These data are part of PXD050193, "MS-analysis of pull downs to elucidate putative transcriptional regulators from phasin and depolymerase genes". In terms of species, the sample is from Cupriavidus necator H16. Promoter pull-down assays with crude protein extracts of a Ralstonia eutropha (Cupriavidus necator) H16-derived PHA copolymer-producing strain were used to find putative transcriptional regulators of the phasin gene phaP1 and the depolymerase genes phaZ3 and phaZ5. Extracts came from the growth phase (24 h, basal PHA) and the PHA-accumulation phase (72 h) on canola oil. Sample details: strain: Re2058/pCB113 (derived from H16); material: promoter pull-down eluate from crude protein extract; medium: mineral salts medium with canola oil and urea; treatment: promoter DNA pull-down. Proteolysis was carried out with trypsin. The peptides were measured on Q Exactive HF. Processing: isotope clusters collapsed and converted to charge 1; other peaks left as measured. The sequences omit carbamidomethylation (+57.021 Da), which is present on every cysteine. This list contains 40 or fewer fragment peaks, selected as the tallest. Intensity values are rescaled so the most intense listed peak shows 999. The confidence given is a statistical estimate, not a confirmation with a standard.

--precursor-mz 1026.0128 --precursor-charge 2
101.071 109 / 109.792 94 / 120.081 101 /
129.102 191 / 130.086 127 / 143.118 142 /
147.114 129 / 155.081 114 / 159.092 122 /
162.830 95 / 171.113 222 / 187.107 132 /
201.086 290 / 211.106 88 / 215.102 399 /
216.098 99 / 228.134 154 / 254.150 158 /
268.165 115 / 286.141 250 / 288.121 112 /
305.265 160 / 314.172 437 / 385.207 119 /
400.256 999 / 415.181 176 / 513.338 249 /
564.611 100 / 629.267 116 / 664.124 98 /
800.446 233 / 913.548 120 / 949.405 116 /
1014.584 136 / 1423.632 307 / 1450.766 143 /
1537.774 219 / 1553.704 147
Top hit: VDVAESDSSFTITADLPGVK
Match confidence: 99%
Molecular formula: C89H143N21O34; Theoretical neutral mass: 2050.0106 Da; Mass error: +0.2 ppm; Matched intensity: 75%; Backbone bonds with an ion: 11 of 19; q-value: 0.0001; Protein: Hsp20/alpha crystallin family protein (ibpA3, Q0KA57); Protein positions: 38-57; Protein's organism: Cupriavidus necator
Fragment ions: 120.081 -> F immonium, 129.102 -> y1-H2O, 130.086 -> y1-NH3, 143.118 -> VA-CO internal, 147.114 -> y1, 155.081 -> PG internal, 171.113 -> VA internal, 187.107 -> a2, 201.086 -> AE internal, 215.102 -> b2, 254.150 -> PGV internal, 268.165 -> LPG internal, 286.141 -> DVA internal, 288.121 -> AES internal, 314.172 -> b3, 385.207 -> b4, 400.256 -> y4, 415.181 -> DVAE internal, 513.338 -> y5, 800.446 -> y8, 913.548 -> y9, 1014.584 -> y10, 1450.766 -> y14, 1537.774 -> y15